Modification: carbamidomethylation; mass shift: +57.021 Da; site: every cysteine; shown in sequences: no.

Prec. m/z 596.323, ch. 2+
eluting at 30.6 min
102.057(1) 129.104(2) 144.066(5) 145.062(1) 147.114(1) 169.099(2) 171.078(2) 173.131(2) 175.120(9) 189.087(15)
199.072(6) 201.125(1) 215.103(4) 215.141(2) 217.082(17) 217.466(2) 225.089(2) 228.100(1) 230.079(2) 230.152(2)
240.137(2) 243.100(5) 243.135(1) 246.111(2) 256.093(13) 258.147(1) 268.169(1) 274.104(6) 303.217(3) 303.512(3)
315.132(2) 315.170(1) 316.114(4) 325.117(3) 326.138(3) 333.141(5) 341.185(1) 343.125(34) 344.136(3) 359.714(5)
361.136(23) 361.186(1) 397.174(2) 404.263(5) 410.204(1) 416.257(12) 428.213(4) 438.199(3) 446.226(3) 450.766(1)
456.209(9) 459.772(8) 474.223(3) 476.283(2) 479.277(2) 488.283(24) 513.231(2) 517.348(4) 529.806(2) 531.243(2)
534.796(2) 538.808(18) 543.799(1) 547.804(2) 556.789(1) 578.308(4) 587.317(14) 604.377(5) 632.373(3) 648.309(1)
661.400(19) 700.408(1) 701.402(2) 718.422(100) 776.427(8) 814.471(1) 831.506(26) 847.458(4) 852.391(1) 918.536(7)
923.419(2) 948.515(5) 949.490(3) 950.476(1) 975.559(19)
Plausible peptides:
1) DTGSIGGSITKR, probability 99%
Chemical formula: C48H86N16O19 | Intensity explained: 80% | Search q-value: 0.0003 | From protein: Alpha/beta-type small acid-soluble spore protein (KB449_19255, A0ABT6TJV1) | Location: 49-60 | Neutral mass: 1190.631 Da | Order taken from the database: none
Matched peaks: 145.06 -> internal GS | 175.12 -> y1 | 189.09 -> a2 | 199.07 -> b2-H2O | 201.13 -> internal SI | 215.14 -> internal IT | 217.08 -> b2 | 230.15 -> internal TK | 246.11 -> a3 | 256.09 -> b3-H2O | 258.15 -> internal GSI | 274.10 -> b3 | 303.22 -> y2 | 333.14 -> a4 | 343.13 -> b4-H2O | 359.71 -> y7++ | 361.14 -> b4 | 404.26 -> y3 | 416.26 -> y8++ | 446.23 -> a5 | 450.77 -> y9-H2O++ | 456.21 -> b5-H2O | 459.77 -> y9++ | 474.22 -> b5 | 479.28 -> y10-H2O++ | 488.28 -> y10++ | 513.23 -> b6-H2O | 517.35 -> y4 | 529.81 -> y11-H2O++ | 531.24 -> b6 | 538.81 -> y11++ | 587.32 -> precursor-H2O++ | 604.38 -> y5 | 661.40 -> y6 | 700.41 -> y7-H2O | 701.40 -> y7-NH3 | 718.42 -> y7 | 831.51 -> y8 | 918.54 -> y9 | 975.56 -> y10

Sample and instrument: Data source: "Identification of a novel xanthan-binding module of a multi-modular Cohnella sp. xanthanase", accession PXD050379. organism=Cohnella sp. Conditions of this sample: strain: 56 VKM B-36720; genome: JAZDQE000000000; material: culture supernatant (secretome); extract: in-gel tryptic digest. The digesting enzyme was trypsin. Instrument: Q Exactive HF; fragmentation: HCD.